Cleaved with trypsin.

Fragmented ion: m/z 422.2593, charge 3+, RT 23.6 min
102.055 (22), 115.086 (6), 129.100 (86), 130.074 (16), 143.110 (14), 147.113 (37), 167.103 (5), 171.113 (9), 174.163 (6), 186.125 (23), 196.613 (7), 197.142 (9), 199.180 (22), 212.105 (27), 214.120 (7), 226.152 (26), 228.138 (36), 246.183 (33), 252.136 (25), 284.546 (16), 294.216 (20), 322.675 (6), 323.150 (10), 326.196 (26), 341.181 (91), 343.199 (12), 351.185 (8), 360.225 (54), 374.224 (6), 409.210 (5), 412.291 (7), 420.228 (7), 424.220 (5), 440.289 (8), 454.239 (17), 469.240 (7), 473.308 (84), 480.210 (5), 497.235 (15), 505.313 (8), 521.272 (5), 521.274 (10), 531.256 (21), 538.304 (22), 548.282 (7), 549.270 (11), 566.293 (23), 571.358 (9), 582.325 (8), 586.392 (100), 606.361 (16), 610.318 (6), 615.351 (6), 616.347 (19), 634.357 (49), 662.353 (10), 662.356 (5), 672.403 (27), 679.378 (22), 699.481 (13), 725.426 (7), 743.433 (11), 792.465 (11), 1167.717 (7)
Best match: PKPNELLINVK
Posterior probability: 50%
Close rivals: PKPNEILINVK 50%
Measured neutral mass: 1263.756 Da
Peak labels (best match):
| m/z | ion |
|---|---|
| 586.392 | y5 |
| 473.308 | y4 |
| 360.225 | y3 |
| 147.113 | y1 |
| 246.183 | y2 |
| 226.152 | b2 |
| 566.293 | b5 |
| 679.378 | b6 |
| 102.055 | imm E |
| 699.481 | y6 |
| 343.199 | y3-17 |
| 792.465 | b7 |
| 549.270 | b5-17 |
| 662.353 | b6-17 |
| 440.289 | internal-LINV |
| 548.282 | b5-18 |
| 469.240 | internal-KPNE |
| 420.228 | b4-17 |
| 1167.717 | y10 |